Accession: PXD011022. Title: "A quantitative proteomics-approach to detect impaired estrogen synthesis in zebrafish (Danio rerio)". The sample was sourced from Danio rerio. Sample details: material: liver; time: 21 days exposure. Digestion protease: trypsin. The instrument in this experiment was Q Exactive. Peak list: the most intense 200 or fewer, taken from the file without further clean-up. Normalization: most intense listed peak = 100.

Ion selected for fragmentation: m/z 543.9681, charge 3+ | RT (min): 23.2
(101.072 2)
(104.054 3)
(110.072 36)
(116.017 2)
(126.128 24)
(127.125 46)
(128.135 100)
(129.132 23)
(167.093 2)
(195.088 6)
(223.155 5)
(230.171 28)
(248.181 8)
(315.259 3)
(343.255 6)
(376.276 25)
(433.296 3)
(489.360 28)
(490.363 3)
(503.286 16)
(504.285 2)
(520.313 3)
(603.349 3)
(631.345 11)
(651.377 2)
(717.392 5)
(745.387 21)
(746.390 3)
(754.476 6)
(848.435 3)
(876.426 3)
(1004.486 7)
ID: [+229.1629]-LC[+57.0215]QNMAGHLK[+229.1629]
How sure: confident, 99%
Elemental formula: C64[13C]8H122N18[15N]2O18S2 | Mass error: -4.4 ppm | Share of listed intensity explained: 95% | Neutral mass: 1628.882 Da | Stretches of unproven order: A6-G7
Explained peaks: 101.072 -> immonium Q, 104.054 -> immonium M, 110.072 -> immonium H, 126.128 -> reporter ion, 127.125 -> reporter ion, 128.135 -> reporter ion, 129.132 -> reporter ion, 167.093 -> int GH-CO, 195.088 -> int GH, 230.171 -> whole tag, 315.259 -> a(1), 343.255 -> b(1), 376.276 -> y(1), 489.360 -> y(2), 490.363 -> y(2) 13C, 503.286 -> b(2), 504.285 -> b(2) 13C, 603.349 -> a(3), 631.345 -> b(3), 717.392 -> a(4), 745.387 -> b(4), 746.390 -> b(4) 13C, 754.476 -> y(5), 848.435 -> a(5), 876.426 -> b(5), 1004.486 -> b(7)